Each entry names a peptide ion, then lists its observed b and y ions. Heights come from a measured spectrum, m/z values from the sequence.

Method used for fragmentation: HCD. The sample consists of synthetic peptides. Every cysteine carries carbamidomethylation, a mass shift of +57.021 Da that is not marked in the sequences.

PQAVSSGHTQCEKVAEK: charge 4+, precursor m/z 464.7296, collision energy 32
147.113 <39>[y1] 223.634 <2>[y4++] 226.119 <62>[b2] 276.155 <14>[y2] 287.682 <3>[y5++]
297.156 <28>[b3] 347.193 <33>[y3] 382.688 <7>[b8++] 396.224 <12>[b4] 410.536 <14>[y10+++]
429.543 <5>[y11+++] 432.218 <4>[y7++] 433.212 <6>[b9++] 446.261 <27>[y4] 458.554 <7>[y12+++]
483.256 <6>[b5] 487.565 <19>[y13+++] 496.247 <4>[y8++] 497.241 <9>[b10++] 503.909 <2>[b14+++]
520.588 <9>[y14+++] 527.588 <4>[b15+++] 544.267 <9>[y15+++] 546.771 <27>[y9++] 570.602 <6>[b16+++]
574.356 <12>[y5] 577.256 <8>[b11++] 586.953 <1>[y16+++] 615.301 <15>[y10++] 627.310 <5>[b7]
641.778 <12>[b12++] 643.812 <22>[y11++] 687.328 <26>[y12++] 703.398 <5>[y6] 705.825 <4>[b13++]
730.844 <100>[y13++] 764.369 <2>[b8] 780.378 <16>[y14++] 815.896 <6>[y15++] 863.429 <12>[y7]
865.416 <2>[b9] 991.488 <4>[y8] 993.475 <2>[b10] 1092.535 <8>[y9]

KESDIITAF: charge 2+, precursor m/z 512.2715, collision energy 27
166.086 <100>[y1] 237.123 <45>[y2] 258.145 <1>[b2] 338.171 <11>[y3] 343.690 <3>[b6++]
394.213 <13>[b7++] 451.255 <2>[y4] 460.204 <6>[b4] 573.288 <45>[b5] 686.372 <48>[b6]
787.420 <49>[b7] 858.457 <58>[b8]

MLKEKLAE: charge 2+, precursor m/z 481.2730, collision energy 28
148.060 <19>[y1] 219.098 <21>[y2] 245.132 <22>[b2] 332.182 <3>[y3] 359.211 <31>[y6++]
372.228 <3>[b6++] 373.227 <2>[b3] 407.746 <16>[b7++] 415.753 <30>[y7++] 460.277 <10>[y4]
502.269 <5>[b4] 589.319 <28>[y5] 630.364 <5>[b5] 717.414 <100>[y6] 743.448 <11>[b6]
814.486 <9>[b7] 830.498 <29>[y7]

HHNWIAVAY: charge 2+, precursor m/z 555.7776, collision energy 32
182.081 <84>[y1] 253.118 <54>[y2] 275.125 <29>[b2] 288.127 <19>[b4++] 344.669 <30>[b5++]
352.187 <2>[y3] 380.188 <64>[b6++] 389.168 <9>[b3] 429.722 <9>[b7++] 575.247 <48>[b4]
688.331 <32>[b5] 759.369 <100>[b6] 858.437 <29>[b7] 929.474 <7>[b8]

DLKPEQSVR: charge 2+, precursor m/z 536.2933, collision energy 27
175.119 <2>[y1] 229.118 <2>[b2] 357.213 <3>[b3] 358.190 <5>[y6++] 422.238 <34>[y7++]
478.780 <21>[y8++] 489.278 <3>[y4] 618.321 <2>[y5] 715.373 <100>[y6] 843.468 <4>[y7]

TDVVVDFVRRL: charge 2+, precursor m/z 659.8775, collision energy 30
217.082 <11>[b2] 288.203 <3>[y2] 316.150 <24>[b3] 345.724 <50>[y5++] 403.238 <3>[y6++]
415.219 <12>[b4] 452.772 <2>[y7++] 502.306 <2>[y8++] 514.287 <2>[b5] 551.840 <100>[y9++]
594.330 <10>[b10++] 609.354 <2>[y10++] 629.314 <4>[b6] 690.441 <13>[y5] 805.468 <2>[y6]
904.536 <4>[y7] 1003.605 <2>[y8] 1031.552 <2>[b9]